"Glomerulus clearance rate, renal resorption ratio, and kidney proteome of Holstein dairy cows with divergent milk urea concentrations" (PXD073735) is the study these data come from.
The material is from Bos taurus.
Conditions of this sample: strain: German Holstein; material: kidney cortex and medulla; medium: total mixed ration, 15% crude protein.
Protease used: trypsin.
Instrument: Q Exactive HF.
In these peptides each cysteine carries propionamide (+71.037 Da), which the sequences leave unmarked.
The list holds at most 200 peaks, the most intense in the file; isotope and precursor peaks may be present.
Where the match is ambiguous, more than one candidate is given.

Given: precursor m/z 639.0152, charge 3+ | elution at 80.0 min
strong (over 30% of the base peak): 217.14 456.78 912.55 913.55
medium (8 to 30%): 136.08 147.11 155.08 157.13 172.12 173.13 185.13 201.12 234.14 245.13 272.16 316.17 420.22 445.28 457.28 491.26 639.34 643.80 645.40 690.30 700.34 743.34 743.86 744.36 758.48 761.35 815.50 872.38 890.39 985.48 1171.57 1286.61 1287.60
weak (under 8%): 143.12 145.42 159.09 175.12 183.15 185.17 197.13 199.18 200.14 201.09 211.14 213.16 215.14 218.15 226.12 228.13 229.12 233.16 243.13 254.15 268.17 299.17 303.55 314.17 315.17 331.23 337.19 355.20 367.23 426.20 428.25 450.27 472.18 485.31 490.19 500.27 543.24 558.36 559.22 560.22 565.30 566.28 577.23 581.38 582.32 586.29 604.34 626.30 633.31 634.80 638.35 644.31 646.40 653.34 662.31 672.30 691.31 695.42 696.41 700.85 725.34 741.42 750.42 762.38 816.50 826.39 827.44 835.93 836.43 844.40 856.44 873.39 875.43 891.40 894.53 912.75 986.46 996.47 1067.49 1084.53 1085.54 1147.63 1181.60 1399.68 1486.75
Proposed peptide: SIM[+15.9949]N[+0.9840]GGLAEIPGLSINLAK, 0.95
Formula: C83H143N21O28S
Error: +5.5 ppm
Explained intensity: 51%
Measured neutral mass: 1914.024 Da
Order not fixed by the main ion series: S1-I2, M3-G6, L7-A8
Peak identities: {"912.55": "y9", "456.78": "y9^2", "913.55": "y9 iso1", "457.28": "y9^2 iso1", "173.13": "a2", "815.50": "y8", "890.39": "b9", "201.12": "b2", "155.08": "int PG", "645.40": "y6", "157.13": "int LA-CO", "147.11": "y1", "185.13": "int LA", "985.48": "b10-H2O", "761.35": "b8", "872.38": "b9-H2O", "758.48": "y7", "743.34": "b8-H2O", "445.28": "y4", "891.40": "b9 iso1", "201.09": "int AE", "816.50": "y8 iso1", "428.25": "y4-NH3", "672.30": "b7-H2O", "268.17": "int IPG", "577.23": "b6", "355.20": "int PGLS", "558.36": "y5", "183.15": "int IP-CO", "582.32": "int PGLSIN", "211.14": "int IP", "826.39": "b9-CH4SO", "218.15": "y2", "873.39": "b9-H2O iso1", "646.40": "y6 iso1", "559.22": "b6-H2O", "315.17": "int SIN", "894.53": "y9-H2O", "215.14": "int EI-CO", "200.14": "y2-H2O", "299.17": "int NLA", "228.13": "int IN", "314.17": "int LAE", "331.23": "y3", "560.22": "b6-H2O iso1", "243.13": "int EI"}